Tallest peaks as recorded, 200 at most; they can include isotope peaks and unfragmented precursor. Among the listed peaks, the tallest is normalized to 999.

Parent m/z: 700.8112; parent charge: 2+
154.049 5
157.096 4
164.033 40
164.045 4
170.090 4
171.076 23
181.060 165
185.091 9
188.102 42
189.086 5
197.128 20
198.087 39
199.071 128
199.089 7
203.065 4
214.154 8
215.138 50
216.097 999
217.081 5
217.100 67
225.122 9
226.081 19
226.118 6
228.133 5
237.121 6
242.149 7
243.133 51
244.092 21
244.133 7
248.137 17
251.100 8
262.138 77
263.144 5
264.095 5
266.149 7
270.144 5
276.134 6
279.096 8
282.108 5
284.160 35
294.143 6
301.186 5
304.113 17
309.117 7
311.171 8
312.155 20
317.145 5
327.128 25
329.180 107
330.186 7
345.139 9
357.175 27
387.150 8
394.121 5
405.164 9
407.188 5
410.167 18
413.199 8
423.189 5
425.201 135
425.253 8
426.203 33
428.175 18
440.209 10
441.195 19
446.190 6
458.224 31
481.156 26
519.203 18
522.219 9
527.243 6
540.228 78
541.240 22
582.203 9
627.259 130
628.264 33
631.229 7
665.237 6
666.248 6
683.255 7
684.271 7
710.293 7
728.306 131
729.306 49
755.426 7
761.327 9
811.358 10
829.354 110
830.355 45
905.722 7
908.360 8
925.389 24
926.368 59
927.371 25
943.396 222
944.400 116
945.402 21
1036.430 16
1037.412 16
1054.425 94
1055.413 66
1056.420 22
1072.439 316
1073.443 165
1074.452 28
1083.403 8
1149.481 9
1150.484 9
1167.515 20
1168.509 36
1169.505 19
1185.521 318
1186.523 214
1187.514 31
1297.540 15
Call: SQIENTTSDYDK, 99%
Modifications: none; Elemental formula: C57H89N15O26; Share of listed intensity explained: 86%; Cleavages seen: 9 of 11; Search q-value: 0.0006; Measured neutral mass: 1399.608 Da; Order taken from the database: S1-Q2, D11-K12
Fragment annotation: 171.076 -> int TS-H2O | 188.102 -> a2 | 189.086 -> int TS | 198.087 -> b2-H2O | 199.071 -> b2-NH3 | 199.089 -> b2-H2O M+1 | 203.065 -> int SD | 214.154 -> int QI-CO | 215.138 -> int IE-CO | 216.097 -> b2 | 217.100 -> b2 M+1 | 225.122 -> int IE-H2O | 226.081 -> int EN-H2O | 242.149 -> int QI | 243.133 -> int IE | 244.092 -> int EN | 251.100 -> int DY-CO | 262.138 -> y2 | 263.144 -> y2 M+1 | 279.096 -> int DY | 301.186 -> a3 | 304.113 -> int TSD | 311.171 -> b3-H2O | 312.155 -> b3-NH3 | 317.145 -> int NTT | 327.128 -> int ENT-H2O | 329.180 -> b3 | 330.186 -> b3 M+1 | 345.139 -> int ENT | 357.175 -> int IEN | 394.121 -> int DYD | 407.188 -> y3-H2O | 425.201 -> y3 | 426.203 -> y3 M+1 | 440.209 -> b4-H2O | 441.195 -> b4-NH3 | 458.224 -> b4 | 481.156 -> int SDYD | 522.219 -> y4-H2O | 540.228 -> y4 | 627.259 -> y5 | 628.264 -> y5 M+1 | 710.293 -> y6-H2O | 728.306 -> y6 | 729.306 -> y6 M+1 | 829.354 -> y7 | 830.355 -> y7 M+1 | 925.389 -> y8-H2O | 926.368 -> y8-NH3 | 927.371 -> y8-NH3 M+1 | 943.396 -> y8 | 944.400 -> y8 M+1 | 945.402 -> y8 M+2 | 1054.425 -> y9-H2O | 1055.413 -> y9-NH3 | 1056.420 -> y9-NH3 M+1 | 1072.439 -> y9 | 1073.443 -> y9 M+1 | 1074.452 -> y9 M+2 | 1167.515 -> y10-H2O | 1185.521 -> y10 | 1186.523 -> y10 M+1

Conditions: The protein sample was treated with trypsin for digestion. What were the spectra measured on? Q Exactive.